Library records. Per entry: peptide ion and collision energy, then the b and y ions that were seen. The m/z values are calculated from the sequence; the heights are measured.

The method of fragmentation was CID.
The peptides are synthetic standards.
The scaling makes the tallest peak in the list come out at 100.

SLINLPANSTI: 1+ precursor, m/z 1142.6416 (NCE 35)
320.1816	1	y3
428.2504	1	b4
434.2245	1	y4
505.2617	1	y5
541.3344	6	b5
602.3144	100	y6
638.3872	2	b6
709.4243	4	b7
715.3985	14	y7
823.4672	9	b8
829.4414	11	y8
910.4993	16	b9
942.5255	6	y9
1011.5469	16	b10
1055.6095	1	y10

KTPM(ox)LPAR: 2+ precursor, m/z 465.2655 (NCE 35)
175.1190	2	y1
230.1499	10	b2
237.6227	1	b4(2+)
246.1561	1	y2
294.1647	1	b5(2+)
302.1678	1	y5(2+)
327.2027	1	b3
342.6911	1	b6(2+)
343.2088	5	y3
350.6942	69	y6(2+)
378.2097	1	b7(2+)
401.2180	27	y7(2+)
456.2929	100	y4
474.2381	1	b4
587.3221	2	b5
603.3283	3	y5
684.3749	1	b6
700.3810	92	y6
755.4120	2	b7
801.4287	24	y7

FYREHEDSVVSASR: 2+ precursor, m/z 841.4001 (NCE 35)
262.1510	1	y2
311.1390	2	b2
333.1881	1	y3
353.1981	1	y7(2+)
420.2201	6	y4
467.2401	7	b3
475.2329	1	y9(2+)
519.2885	4	y5
532.7252	2	b8(2+)
543.7623	1	y10(2+)
582.2595	3	b9(2+)
596.2827	7	b4
608.2836	1	y11(2+)
618.3569	4	y6
631.7936	3	b10(2+)
675.3097	4	b11(2+)
686.3342	6	y12(2+)
705.3890	100	y7
710.8282	2	b12(2+)
733.3416	8	b5
754.3442	2	b13(2+)
767.8658	2	y13(2+)
820.4159	22	y8
862.3842	11	b6
949.4585	7	y9
977.4112	95	b7
1064.4432	2	b8
1086.5175	17	y10
1163.5116	4	b9
1215.5601	10	y11
1262.5801	8	b10
1349.6121	1	b11
1371.6611	1	y12
1420.6492	1	b12
1507.6812	3	b13
1534.7245	1	y13

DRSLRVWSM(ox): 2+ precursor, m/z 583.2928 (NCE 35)
166.0532	1	y1
253.0853	3	y2
272.1353	2	b2
314.6799	2	b5(2+)
347.6707	1	y5(2+)
359.1674	1	b3
364.2141	1	b6(2+)
404.2127	1	y6(2+)
439.1646	2	y3
457.2538	2	b7(2+)
472.2514	1	b4
500.7698	5	b8(2+)
525.7793	100	y8(2+)
538.2330	1	y4
628.3525	1	b5
694.3341	1	y5
727.4210	1	b6
807.4182	1	y6
894.4502	5	y7
913.5002	1	b7
1000.5323	1	b8

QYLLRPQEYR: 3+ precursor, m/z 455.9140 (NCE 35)
175.1190	1	y1
234.1161	1	y3(2+)
292.1292	1	b2
298.1454	1	y4(2+)
337.7029	1	b5(2+)
338.1823	4	y2
346.6718	3	y5(2+)
386.2292	1	b6(2+)
405.2133	1	b3
424.7223	25	y6(2+)
450.2585	100	b7(2+)
467.2249	1	y3
481.2643	11	y7(2+)
514.7798	1	b8(2+)
518.2973	1	b4
537.8063	9	y8(2+)
595.2834	1	y4
596.3115	1	b9(2+)
619.3380	1	y9(2+)
692.3362	3	y5
771.4512	1	b6
899.5098	1	b7
961.5214	1	y7

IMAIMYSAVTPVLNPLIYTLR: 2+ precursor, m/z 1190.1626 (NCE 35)
389.2507	1	y3
552.3140	9	y4
560.2935	2	b5
601.3688	1	y10(2+)
665.3981	4	y5
700.4190	4	y12(2+)
723.3568	4	b6
778.4822	3	y6
785.4718	1	y14(2+)
810.3889	3	b7
875.5349	18	y7
881.4260	10	b8
910.5195	4	y16(2+)
980.4944	23	b9
989.5778	17	y8
1032.5818	1	y18(2+)
1081.5420	23	b10
1102.6619	9	y9
1133.6205	4	y20(2+)
1178.5948	2	b11
1201.7303	2	y10
1277.6632	3	b12
1298.7831	100	y11
1390.7473	5	b13
1399.8308	70	y12
1498.8992	23	y13
1504.7902	5	b14
1569.9363	6	y14
1601.8430	1	b15
1656.9683	9	y15
1714.9270	1	b16
1820.0316	4	y16
1828.0111	5	b17
1951.0721	1	y17
1991.0745	1	b18

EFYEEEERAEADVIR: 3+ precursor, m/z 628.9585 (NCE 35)
194.1394	1	y3(2+)
251.6528	1	y4(2+)
277.1183	3	b2
287.1714	2	y5(2+)
288.2030	10	y2
351.6927	2	y6(2+)
387.2112	10	y7(2+)
387.2714	10	y3
440.1816	1	b3
465.2618	24	y8(2+)
502.2984	32	y4
529.7831	34	y9(2+)
556.7302	4	b8(2+)
569.2242	2	b4
573.3355	61	y5
592.2487	7	b9(2+)
594.3044	62	y10(2+)
656.7700	5	b10(2+)
658.8257	100	y11(2+)
692.2886	5	b11(2+)
698.2668	1	b5
702.3781	20	y6
723.3470	71	y12(2+)
749.8021	1	b12(2+)
773.4152	13	y7
799.3363	2	b13(2+)
804.8787	50	y13(2+)
827.3094	1	b6
855.8783	1	b14(2+)
878.4128	1	y14(2+)
929.5163	1	y8
956.3520	1	b7
1058.5588	7	y9
1112.4531	1	b8
1183.4902	1	b9
1383.5699	1	b11

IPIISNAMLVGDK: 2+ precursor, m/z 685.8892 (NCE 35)
211.1441	7	b2
262.1397	1	y2
319.1612	10	y3
324.2282	15	b3
331.6807	1	y6(2+)
367.1993	1	y7(2+)
418.2296	6	y4
424.2207	1	y8(2+)
437.3122	8	b4
467.7368	1	y9(2+)
524.2788	4	y10(2+)
524.3442	4	b5
531.3137	4	y5
580.8208	3	y11(2+)
629.3472	100	y12(2+)
638.3872	2	b6
662.3542	8	y6
709.4243	1	b7
733.3913	6	y7
840.4648	3	b8
847.4342	11	y8
934.4662	50	y9
953.5488	2	b9
1047.5503	36	y10
1052.6173	5	b10
1109.6387	1	b11
1160.6344	18	y11
1224.6656	3	b12
1257.6871	3	y12

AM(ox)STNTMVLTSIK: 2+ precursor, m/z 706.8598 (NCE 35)
219.0798	11	b2
260.1969	4	y2
306.1118	5	b3
347.2289	16	y3
396.2384	1	y7(2+)
407.1595	2	b4
448.2766	33	y4
521.2025	6	b5
554.3076	1	y10(2+)
561.3607	42	y5
597.8235	3	y11(2+)
622.2501	5	b6
660.4291	22	y6
671.3412	8	y12(2+)
753.2906	5	b7
791.4695	22	y7
852.3590	10	b8
892.5172	19	y8
965.4431	12	b9
1006.5601	26	y9
1066.4907	7	b10
1107.6078	23	y10
1153.5228	2	b11
1194.6399	100	y11
1266.6068	4	b12

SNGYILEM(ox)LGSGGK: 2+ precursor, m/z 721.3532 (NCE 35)
202.0822	1	b2
204.1343	1	y2
259.1037	5	b3
261.1557	7	y3
333.1680	1	y7(2+)
348.1878	15	y4
405.2092	31	y5
422.1670	12	b4
454.2313	1	y9(2+)
518.2933	27	y6
535.2511	16	b5
592.3050	6	y11(2+)
620.8157	13	y12(2+)
648.3351	20	b6
665.3287	35	y7
777.3777	7	b7
794.3713	53	y8
907.4553	100	y9
924.4131	6	b8
1020.5394	67	y10
1037.4972	12	b9
1094.5187	13	b10
1181.5507	9	b11
1183.6028	10	y11
1238.5721	6	b12
1240.6241	12	y12
1295.5936	5	b13